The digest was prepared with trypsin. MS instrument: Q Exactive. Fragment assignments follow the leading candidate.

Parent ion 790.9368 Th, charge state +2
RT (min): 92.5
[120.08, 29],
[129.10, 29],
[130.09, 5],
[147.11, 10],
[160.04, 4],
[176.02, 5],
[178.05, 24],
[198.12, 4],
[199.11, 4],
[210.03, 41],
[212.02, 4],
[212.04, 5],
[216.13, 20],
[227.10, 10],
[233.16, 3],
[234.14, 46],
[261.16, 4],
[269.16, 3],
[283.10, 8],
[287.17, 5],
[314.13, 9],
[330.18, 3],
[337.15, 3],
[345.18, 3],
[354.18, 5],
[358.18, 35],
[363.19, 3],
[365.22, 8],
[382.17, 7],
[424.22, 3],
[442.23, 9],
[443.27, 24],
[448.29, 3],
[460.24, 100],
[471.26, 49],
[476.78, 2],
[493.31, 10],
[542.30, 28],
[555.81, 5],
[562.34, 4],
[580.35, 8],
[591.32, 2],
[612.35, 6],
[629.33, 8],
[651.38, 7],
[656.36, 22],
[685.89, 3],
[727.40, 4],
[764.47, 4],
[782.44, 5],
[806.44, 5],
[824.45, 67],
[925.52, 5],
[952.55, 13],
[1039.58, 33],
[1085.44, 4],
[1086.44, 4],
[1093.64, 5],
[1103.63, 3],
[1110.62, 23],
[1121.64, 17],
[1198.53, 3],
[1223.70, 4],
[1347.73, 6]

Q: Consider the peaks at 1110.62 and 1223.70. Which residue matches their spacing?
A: Subtraction gives 113.08, which matches the residue mass of leucine or isoleucine (L/I) (113.08).

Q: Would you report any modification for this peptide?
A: Yes, this peptide carries cyclisation to pyroglutamate on the N-terminus.

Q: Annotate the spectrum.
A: y1 (147.11) | y2 (234.14) | y3 (363.19) | y4 (460.24) | y6 (656.36) | y7 (727.40) | y8 (824.45) | y9 (952.55) | y9^2 (476.78) | y10 (1039.58) | y11 (1110.62) | y11^2 (555.81) | y12 (1223.70) | y12^2 (612.35) | y13^2 (685.89) | b3 (358.18) | b4 (471.26) | b5 (542.30) | b6 (629.33) | b9 (925.52) | b11 (1121.64) | b13 (1347.73) | y1-H2O (129.10) | y1-NH3 (130.09) | y2-H2O (216.13) | y3-H2O (345.18) | y4-H2O (442.23) | y8-H2O (806.44) | b11-H2O (1103.63) | a3 (330.18) | a4 (443.27) | a11 (1093.64) | int. PE-CO (199.11) | int. PE (227.10) | int. FL-CO (233.16) | int. FL (261.16) | int. ASK-H2O (269.16) | int. ASK (287.17) | int. PES (314.13) | int. PAPV (365.22) | immonium F (120.08)

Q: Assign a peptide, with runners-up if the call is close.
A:
1. (pyro)-QVFLASKPAPVPESK, probability 99%

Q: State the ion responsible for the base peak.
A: What appears at m/z 460.24 is y4, namely the last 4 residues (PESK), charge 1+.

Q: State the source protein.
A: AP-3 complex subunit beta (rb-RA, A0A0C5K8A6), residues 633 to 647 (not unique: other genes encoding it, 2).

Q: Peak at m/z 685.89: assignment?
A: m/z: 685.89 | Ion: y13^2 | Description: the last 13 residues (FLASKPAPVPESK), charge 2+